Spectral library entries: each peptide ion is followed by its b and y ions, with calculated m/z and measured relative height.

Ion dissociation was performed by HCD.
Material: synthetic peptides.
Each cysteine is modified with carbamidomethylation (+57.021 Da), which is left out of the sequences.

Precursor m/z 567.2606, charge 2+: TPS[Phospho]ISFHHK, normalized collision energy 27
147.113	82	y1
199.108	67	b2
284.172	73	y2
366.106	13	b3
421.231	23	y3
468.210	41	y7 2+
494.208	15	b8 2+
516.737	87	y8 2+
568.299	20	y4
655.331	100	y5
768.415	60	y6
850.349	19	b7
935.414	32	y7
987.408	11	b8

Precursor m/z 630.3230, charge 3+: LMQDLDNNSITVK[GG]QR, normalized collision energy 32
175.119	7	y1
245.132	9	b2
303.178	12	y2
322.696	2	y4 2+
373.190	2	b3
373.219	2	y5 2+
429.761	1	y6 2+
488.217	6	b4
545.315	32	y3
601.301	2	b5
644.384	22	y4
716.328	3	b6
745.432	100	y5
822.919	1	y13 2+
830.371	3	b7
858.516	25	y6
944.414	2	b8
945.548	17	y7
1031.446	3	b9
1059.591	7	y8
1173.633	5	y9
1288.660	5	y10
1401.745	2	y11

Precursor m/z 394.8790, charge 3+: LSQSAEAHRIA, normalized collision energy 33
201.123	16	b2
203.139	3	y2
248.653	14	y4 2+
284.172	15	y5 2+
348.693	6	y6 2+
359.240	29	y3
384.212	12	y7 2+
427.728	24	y8 2+
496.299	61	y4
535.273	9	y10 2+
567.336	76	y5
696.379	56	y6
767.416	48	y7
854.448	100	y8

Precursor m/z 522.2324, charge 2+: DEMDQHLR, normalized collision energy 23
245.077	75	b2
400.198	100	y6 2+
464.719	50	y7 2+
553.320	25	y4
668.347	50	y5
799.388	75	y6